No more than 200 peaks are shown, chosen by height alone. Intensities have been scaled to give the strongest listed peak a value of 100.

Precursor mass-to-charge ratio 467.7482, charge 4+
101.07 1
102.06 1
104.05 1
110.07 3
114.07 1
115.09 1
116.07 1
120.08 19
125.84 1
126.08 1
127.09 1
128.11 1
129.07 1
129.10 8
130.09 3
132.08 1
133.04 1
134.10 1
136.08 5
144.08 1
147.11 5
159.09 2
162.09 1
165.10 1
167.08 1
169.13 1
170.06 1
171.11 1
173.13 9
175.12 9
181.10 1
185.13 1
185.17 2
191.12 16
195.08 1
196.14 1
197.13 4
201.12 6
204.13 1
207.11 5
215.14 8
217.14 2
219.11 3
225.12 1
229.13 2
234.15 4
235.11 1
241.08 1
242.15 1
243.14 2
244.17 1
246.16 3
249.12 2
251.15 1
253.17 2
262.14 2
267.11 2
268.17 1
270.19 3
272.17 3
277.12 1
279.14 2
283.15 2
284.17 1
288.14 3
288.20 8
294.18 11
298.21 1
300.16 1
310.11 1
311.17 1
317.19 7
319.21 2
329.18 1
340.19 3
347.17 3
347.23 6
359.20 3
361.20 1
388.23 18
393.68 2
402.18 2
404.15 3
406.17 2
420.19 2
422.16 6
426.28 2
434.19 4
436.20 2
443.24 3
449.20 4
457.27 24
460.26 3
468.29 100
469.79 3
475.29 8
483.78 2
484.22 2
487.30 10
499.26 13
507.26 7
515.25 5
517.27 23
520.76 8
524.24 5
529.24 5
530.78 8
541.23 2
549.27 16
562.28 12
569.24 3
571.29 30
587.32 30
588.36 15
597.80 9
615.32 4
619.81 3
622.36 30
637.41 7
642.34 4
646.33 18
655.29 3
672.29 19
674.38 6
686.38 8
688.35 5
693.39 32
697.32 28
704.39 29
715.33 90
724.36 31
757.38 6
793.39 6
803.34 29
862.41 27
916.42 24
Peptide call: ILEHFDRETPLEAAAR
Estimated confidence: very strong
Mods: none
Error: +2.6 ppm
Intensity explained: 15%
Bonds covered: 9 of 15
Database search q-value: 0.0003
From protein: Uncharacterized protein (BN1205_103960, B9QJP5)
Precursor neutral mass: 1866.964 Da
Order not shown by the fragments: I1-H4, F5-E8
Peak identities:
m/z 175.12: y1+
m/z 246.16: y2+
m/z 317.19: y3+
m/z 388.23: y4+
m/z 517.27: y5+
m/z 688.35: y12++
m/z 520.76: b8++
m/z 571.29: b9++
m/z 619.81: b10++
m/z 300.16: y3-NH3+
m/z 499.26: y5-H2O+
m/z 562.28: b9-H2O++
m/z 102.06: imm. E
m/z 110.07: imm. H
m/z 120.08: imm. F

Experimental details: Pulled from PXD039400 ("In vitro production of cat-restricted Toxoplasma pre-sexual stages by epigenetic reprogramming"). Species listed for the study: Homo sapiens and Toxoplasma gondii RH. Sample conditions: strain: RH AP2XII-1 mAID / AP2XI-2 mAID; material: infected human foreskin fibroblast cells; genotype: AP2XII-1 and AP2XI-2 conditional double knockdown (auxin-inducible degron); treatment: indole-3-acetic acid (AP2 depletion); time: 48 h; medium: DMEM with 10% fetal bovine serum. The digest was prepared with trypsin. Spectra from Q Exactive HF.